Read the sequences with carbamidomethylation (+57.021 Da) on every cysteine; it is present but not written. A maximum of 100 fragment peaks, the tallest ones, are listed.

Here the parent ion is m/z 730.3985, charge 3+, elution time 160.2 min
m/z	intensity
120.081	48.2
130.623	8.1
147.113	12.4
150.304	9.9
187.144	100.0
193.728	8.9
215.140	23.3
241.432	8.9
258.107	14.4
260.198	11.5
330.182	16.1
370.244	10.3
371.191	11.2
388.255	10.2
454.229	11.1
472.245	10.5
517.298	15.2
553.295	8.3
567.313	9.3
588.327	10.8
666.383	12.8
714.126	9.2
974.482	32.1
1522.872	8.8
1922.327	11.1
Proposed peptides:
* TLGAEIVFVTALGNNTAEQLK [highly likely]
PTMs: none | Elemental formula: C97H161N25O32 | Monoisotopic mass: 2188.1739 Da | Error: -0.1 ppm | Matched intensity: 79% | Bond coverage: 8 of 20 | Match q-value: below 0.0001 | Source protein: Phosphate acetyltransferase (pta, B4EZE0) | Protein positions: 127-147 | Taxon: Proteus mirabilis | Precursor neutral mass: 2188.174 Da | Order not fixed by the main ion series: T1-L2, G3-E5, I6-L12, G13-T16
Assigned peaks:
a2	187.14
imm. F	120.08
y9	974.48
b2	215.14
y4	517.30
int. EQ	258.11
b7-H2O	666.38
y1	147.11
y2	260.20
int. EQL	371.19
b5-H2O	454.23
y5	588.33
b5	472.25
y3-H2O	370.24
y3	388.26
b6-H2O	567.31

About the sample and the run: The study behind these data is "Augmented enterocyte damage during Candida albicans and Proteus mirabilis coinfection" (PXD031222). Species in the dataset: Candida albicans and Proteus mirabilis HI4320. Sample conditions: strain: HI4320; medium: KBM cell culture medium; treatment: none (unconditioned medium); time: 5 h. The digesting enzyme was trypsin. Instrument for these spectra: Q Exactive HF.